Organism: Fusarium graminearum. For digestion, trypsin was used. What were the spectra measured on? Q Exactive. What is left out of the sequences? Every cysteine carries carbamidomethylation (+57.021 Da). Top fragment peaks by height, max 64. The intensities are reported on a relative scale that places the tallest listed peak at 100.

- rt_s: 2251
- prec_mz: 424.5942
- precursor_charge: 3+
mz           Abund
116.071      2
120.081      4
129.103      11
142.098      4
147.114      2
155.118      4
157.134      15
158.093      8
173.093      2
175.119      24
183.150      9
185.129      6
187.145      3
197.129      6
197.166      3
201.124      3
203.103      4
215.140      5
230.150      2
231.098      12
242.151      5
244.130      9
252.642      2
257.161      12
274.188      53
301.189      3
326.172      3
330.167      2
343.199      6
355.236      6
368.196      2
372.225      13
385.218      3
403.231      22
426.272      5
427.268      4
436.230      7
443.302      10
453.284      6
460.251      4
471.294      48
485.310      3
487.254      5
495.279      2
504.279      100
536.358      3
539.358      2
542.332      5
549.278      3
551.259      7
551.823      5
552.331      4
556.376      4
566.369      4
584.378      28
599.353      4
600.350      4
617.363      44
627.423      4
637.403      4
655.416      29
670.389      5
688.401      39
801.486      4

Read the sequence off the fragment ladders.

The uncharged mass of the precursor at m/z 424.5942 (3+) is 1270.761 Da.

The y ladder begins at 19.018 (water plus a proton) and is read from the C-terminus:
y1 175.119: +156.101 = R
y2 274.188: +99.069 = V
y3 403.231: +129.043 = E
y4 504.279: +101.048 = T
y5 617.363: +113.084 = L/I
y6 688.401: +71.038 = A
y7 801.486: +113.085 = L/I
MH+ - last y ion: 470.28 = residues left unassigned

Series: b; read from: N-terminus; start: a proton (1.007):
b2 230.150: +229.143 = a gap (could be K + T, in either order)
b3 301.189: +71.039 = A
b4 372.225: +71.036 = A
b5 471.294: +99.069 = V
b6 584.378: +113.084 = L/I
b7 655.416: +71.038 = A

Sequence with mass gaps: <229.143>AAVLALTEVR. L stands for leucine or isoleucine, which have the same mass.

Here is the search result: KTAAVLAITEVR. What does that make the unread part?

The gap of 229.143 is KT, calculated 229.143.
Peptide mass: 1270.761 Da (calculated).

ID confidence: 99%
Identified fragments: 157.13 = int LA-28; 158.09 = y1-17; 173.09 = int TA; 175.12 = y1; 185.13 = int LA; 187.15 = int IT-28; 197.13 = int IT-18; 203.10 = int TE-28; 215.14 = int IT; 230.15 = b2; 231.10 = int TE; 242.15 = int AAV; 244.13 = y4-17(2+); 252.64 = y4(2+); 257.16 = y2-17; 274.19 = y2; 301.19 = b3; 330.17 = int TEV; 343.20 = int TAAV; 355.24 = int AAVL; 372.23 = b4; 385.22 = y3-18; 403.23 = y3; 426.27 = b9-18(2+); 443.30 = a5; 453.28 = b5-18; 471.29 = b5; 487.25 = y4-17; 504.28 = y4; 566.37 = b6-18; 584.38 = b6; 599.35 = y5-18; 617.36 = y5; 627.42 = a7; 637.40 = b7-18; 655.42 = b7; 670.39 = y6-18; 688.40 = y6; 801.49 = y7